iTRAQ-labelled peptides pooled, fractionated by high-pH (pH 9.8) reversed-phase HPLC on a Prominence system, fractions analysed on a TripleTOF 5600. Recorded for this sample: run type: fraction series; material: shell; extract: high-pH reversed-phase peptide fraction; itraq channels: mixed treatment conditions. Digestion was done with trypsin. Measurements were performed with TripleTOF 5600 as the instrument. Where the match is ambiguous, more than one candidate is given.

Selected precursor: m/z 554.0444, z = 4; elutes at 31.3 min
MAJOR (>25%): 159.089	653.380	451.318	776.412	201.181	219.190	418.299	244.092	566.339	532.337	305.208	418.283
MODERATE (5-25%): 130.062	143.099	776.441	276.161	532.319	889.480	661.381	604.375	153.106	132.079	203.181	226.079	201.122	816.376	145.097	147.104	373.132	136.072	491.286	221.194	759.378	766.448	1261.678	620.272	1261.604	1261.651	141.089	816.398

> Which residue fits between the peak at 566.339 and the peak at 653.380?
The gap amounts to 87.041; the matching residue is serine (S) at residue mass 87.032.

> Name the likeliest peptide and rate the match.
[iTRAQ8plex]-LNEDINEEWISDK[iTRAQ8plex]
Reliability: 99%

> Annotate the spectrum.
y1 (451.318), y2 (566.339), y3 (653.380), y4 (766.448), b1 (418.299), b2 (532.337), b3 (661.381), b4 (776.412), b5 (889.480), b8 (1261.604), b4-17 (759.378), internal IS (201.122), internal NE-18 (226.079), internal NE (244.092), internal NEE (373.132), immonium W (159.089)

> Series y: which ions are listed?
y1, y2, y3 and y4.

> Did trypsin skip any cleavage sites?
No missed cleavages.

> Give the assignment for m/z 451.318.
The ion observed at m/z 451.318 is y1. It represents the last residue (K), charge 1+.